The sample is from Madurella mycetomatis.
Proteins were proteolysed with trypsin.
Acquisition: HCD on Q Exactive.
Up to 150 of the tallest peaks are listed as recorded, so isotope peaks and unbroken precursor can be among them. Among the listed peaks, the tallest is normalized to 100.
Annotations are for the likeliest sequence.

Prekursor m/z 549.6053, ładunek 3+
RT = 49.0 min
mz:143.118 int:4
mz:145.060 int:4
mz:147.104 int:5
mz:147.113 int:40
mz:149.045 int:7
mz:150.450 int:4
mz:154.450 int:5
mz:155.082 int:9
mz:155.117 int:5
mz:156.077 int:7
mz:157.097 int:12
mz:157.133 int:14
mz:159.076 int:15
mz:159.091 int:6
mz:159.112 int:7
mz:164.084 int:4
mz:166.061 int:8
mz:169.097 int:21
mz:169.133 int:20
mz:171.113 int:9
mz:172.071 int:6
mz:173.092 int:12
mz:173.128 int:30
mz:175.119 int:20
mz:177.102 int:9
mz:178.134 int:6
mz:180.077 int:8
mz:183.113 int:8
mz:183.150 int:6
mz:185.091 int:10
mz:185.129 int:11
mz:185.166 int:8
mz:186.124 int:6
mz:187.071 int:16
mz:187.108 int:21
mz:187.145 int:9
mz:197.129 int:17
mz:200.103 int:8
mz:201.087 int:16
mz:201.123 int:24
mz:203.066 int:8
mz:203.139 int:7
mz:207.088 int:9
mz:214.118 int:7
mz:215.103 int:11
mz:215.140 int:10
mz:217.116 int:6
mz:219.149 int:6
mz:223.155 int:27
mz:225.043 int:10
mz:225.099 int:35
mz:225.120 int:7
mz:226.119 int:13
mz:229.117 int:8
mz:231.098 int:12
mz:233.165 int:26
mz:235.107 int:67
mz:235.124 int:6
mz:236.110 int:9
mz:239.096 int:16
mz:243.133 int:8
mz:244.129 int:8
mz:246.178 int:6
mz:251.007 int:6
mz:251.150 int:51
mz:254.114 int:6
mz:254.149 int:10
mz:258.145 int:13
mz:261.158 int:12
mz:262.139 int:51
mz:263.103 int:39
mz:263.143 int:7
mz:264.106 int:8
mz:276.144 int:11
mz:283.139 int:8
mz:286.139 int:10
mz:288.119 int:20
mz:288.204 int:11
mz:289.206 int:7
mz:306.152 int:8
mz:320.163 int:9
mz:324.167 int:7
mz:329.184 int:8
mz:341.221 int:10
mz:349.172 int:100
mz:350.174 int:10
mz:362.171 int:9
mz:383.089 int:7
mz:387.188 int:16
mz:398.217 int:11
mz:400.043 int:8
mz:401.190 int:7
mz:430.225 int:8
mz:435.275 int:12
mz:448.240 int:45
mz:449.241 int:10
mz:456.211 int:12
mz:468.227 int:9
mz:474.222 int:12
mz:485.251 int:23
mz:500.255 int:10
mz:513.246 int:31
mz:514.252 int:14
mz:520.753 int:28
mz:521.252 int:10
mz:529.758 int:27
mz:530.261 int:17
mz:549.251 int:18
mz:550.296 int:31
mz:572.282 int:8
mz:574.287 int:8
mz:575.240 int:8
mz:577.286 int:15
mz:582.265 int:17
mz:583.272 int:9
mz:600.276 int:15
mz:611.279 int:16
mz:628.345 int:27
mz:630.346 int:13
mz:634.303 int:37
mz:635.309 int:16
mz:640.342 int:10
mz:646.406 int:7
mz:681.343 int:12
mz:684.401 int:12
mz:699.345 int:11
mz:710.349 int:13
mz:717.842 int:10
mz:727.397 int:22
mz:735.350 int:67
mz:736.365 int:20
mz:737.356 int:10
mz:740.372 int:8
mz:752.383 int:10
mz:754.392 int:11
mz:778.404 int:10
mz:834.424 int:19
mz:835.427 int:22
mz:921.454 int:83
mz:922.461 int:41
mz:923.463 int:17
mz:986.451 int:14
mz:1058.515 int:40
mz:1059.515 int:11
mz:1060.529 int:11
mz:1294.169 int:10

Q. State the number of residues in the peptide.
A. Residue count: 16.

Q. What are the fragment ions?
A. y1 at 147.113, y2 at 262.139, y3 at 349.172, y4 at 448.240, y5 at 577.286, y6 at 634.303, y7 at 735.350, y8 at 834.424, y9 at 921.454, y10 at 1058.515, y10++ at 529.758, b3 at 214.118, y2-H2O at 244.129, y4-H2O at 430.225, y10-H2O++ at 520.753, a3 at 186.124, int. VTG at 258.145, int. GEV at 286.139, int. TGE at 288.119, int. HSV at 324.167, int. VDF at 362.171, int. VTGE at 387.188, int. FLH at 398.217, int. FLHS at 485.251, int. DFLH at 513.246, y2 13C at 263.143, y3 13C at 350.174, y4 13C at 449.241, int. DFLH 13C at 514.252, y10-H2O++ 13C at 521.252, y10++ 13C at 530.261, y6 13C at 635.309, y9 13C at 922.461, y9 13C2 at 923.463, y10 13C at 1059.515

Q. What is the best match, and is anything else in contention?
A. GGVDFLHSVTGEVSDK
How sure: almost certain, 99%

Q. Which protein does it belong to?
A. ATP-dependent RNA helicase DDX42 (MMYC01_200648, A0A175WGF8), residues 276 to 291.

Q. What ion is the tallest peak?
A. Identity of m/z 349.172: y3 - the last 3 residues (SDK), charge 1+.

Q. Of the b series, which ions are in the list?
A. b3.

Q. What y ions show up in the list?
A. y1, y2, y3, y4, y5, y6, y7, y8, y9 and y10.